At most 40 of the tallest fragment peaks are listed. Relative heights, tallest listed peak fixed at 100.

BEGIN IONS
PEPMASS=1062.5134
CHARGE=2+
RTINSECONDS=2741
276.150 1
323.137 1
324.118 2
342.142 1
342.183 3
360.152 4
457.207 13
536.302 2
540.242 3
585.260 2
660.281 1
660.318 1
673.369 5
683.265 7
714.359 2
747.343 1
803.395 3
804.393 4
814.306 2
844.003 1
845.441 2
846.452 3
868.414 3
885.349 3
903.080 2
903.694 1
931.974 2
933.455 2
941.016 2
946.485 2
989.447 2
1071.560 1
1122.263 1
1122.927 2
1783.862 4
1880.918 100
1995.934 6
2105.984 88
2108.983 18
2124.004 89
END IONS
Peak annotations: 276.150 (y2), 536.302 (y4), 673.369 (y5), 845.441 (y7), 946.485 (y8), 1783.862 (y15), 1880.918 (y16), 1995.934 (y17), 585.260 (b5), 989.447 (b17++), 323.137 (b3-H2O), 324.118 (b3-NH3), 683.265 (b6-NH3), 814.306 (b7-NH3), 885.349 (b8-NH3), 2124.004 (parent), 360.152 (int PFD), 457.207 (int DPPF)
Assignment: QDPPFDMAYITATHFLEK
Reliability: confident
Modifications: none
Theoretical neutral mass: 2123.0034 Da
Mass error: +4.2 ppm
Matched intensity: 63%
Bond coverage: 10 of 17
From protein: Glutathione synthetase (gshB, Q9ABS9)

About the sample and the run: Origin (species): Caulobacter vibrioides NA1000. Sample details: strain: NA1000; material: whole cells. Digested with trypsin. The measurements were made on timsTOF Pro.